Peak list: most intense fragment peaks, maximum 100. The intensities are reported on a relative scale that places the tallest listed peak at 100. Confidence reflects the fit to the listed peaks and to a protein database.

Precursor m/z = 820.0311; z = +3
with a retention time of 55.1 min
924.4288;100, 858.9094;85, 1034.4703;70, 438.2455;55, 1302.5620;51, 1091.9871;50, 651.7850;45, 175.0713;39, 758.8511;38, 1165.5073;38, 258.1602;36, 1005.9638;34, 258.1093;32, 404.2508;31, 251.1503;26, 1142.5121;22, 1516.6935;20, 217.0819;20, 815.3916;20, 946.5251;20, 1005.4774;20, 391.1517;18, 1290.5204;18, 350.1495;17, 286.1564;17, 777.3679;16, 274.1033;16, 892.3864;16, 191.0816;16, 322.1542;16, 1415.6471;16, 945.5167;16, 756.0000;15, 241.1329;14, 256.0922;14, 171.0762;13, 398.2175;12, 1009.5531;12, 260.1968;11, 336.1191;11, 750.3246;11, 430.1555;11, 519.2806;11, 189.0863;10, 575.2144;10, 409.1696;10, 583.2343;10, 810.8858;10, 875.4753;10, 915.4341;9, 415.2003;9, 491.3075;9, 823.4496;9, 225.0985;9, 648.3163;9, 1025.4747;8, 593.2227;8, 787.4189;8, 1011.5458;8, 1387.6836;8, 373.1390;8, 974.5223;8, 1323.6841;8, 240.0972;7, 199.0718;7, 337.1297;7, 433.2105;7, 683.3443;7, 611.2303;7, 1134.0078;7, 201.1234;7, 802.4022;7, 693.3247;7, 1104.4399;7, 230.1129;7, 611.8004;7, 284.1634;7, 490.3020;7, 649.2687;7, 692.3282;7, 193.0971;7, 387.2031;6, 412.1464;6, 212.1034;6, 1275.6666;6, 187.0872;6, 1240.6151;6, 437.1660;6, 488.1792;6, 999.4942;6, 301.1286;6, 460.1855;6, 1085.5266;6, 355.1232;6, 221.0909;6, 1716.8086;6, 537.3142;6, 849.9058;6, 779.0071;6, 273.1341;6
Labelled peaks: {"171.0762": "internal-ST-H2O", "175.0713": "b2", "189.0863": "internal-ST", "193.0971": "internal-GY-CO", "199.0718": "internal-TD-H2O", "201.1234": "internal-SI", "217.0819": "internal-TD", "221.0909": "internal-GY", "251.1503": "internal-IH", "256.0922": "internal-TDG-H2O", "258.1093": "b3-H2O", "260.1968": "y2", "274.1033": "internal-TDG", "336.1191": "internal-DGY", "373.1390": "b4-H2O", "404.2508": "y4", "430.1555": "b5-H2O", "433.2105": "internal-MSIT", "437.1660": "internal-TDGY", "519.2806": "y5", "583.2343": "a6", "593.2227": "b6-H2O", "611.2303": "b6", "648.3163": "y6", "651.7850": "y11++", "758.8511": "y13++", "777.3679": "y7", "815.3916": "y14++", "849.9058": "y15-H2O++", "858.9094": "y15++", "892.3864": "y8", "924.4288": "y16++", "1005.4774": "y9", "1005.9638": "y17++", "1025.4747": "y18-H2O++", "1034.4703": "y18++", "1091.9871": "y19++", "1142.5121": "y20++", "1165.5073": "y10", "1302.5620": "y11", "1415.6471": "y12", "1516.6935": "y13", "1716.8086": "y15"}
Candidate: SSTDGYMSITIHC(cam)LDEEDGSLK
Probability: 0.99
Other contenders: none
Calculated mass: 2457.0676 Da
Precursor error: +1.6 ppm
Cleavages seen: 18 of 21
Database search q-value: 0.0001
Precursor neutral mass: 2457.071 Da

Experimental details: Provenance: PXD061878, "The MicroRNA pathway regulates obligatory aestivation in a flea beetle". The biological material was derived from Psylliodes chrysocephalus. Protease: trypsin. Acquisition details: instrument Q Exactive, fragmentation HCD.